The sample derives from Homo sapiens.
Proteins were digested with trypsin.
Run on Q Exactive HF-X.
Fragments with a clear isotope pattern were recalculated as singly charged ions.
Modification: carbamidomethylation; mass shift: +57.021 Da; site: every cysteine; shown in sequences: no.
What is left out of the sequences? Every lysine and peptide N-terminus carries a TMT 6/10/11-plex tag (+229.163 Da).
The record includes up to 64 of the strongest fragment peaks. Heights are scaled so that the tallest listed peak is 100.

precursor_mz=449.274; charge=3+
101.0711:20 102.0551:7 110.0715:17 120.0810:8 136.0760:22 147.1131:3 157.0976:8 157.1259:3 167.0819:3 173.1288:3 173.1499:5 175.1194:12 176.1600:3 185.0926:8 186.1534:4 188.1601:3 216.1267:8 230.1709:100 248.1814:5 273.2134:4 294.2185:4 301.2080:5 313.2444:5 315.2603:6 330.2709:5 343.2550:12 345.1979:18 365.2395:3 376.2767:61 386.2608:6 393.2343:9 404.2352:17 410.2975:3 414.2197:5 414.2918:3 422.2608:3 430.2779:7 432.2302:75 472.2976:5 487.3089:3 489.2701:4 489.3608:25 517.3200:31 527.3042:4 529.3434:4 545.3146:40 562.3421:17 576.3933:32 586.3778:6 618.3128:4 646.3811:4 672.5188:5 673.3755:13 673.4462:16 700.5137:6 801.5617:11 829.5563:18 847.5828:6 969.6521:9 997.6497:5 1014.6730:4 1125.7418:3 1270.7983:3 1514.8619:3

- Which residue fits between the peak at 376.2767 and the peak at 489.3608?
  Gap 113.0841: leucine or isoleucine (L/I), residue mass 113.0841.

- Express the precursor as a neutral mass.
  It is 1344.800 Da, since (m/z − 1.00728) × 3 gives that value.

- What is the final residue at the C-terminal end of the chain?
  Lysine, i.e. K.

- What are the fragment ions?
  m/z 376.28: y1
m/z 489.36: y2
m/z 576.39: y3
m/z 673.45: y4
m/z 345.20: b1
m/z 432.23: b2
m/z 545.31: b3
m/z 673.38: b4
m/z 414.22: b2-18
m/z 527.30: b3-18
m/z 404.24: a2
m/z 517.32: a3
m/z 157.10: int(PS-28)
m/z 167.08: int(PS-18)
m/z 185.09: int(PS)
m/z 101.07: immonium Q
m/z 230.17: tag ion

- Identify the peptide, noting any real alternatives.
  #1 DSLQPSIK (99%)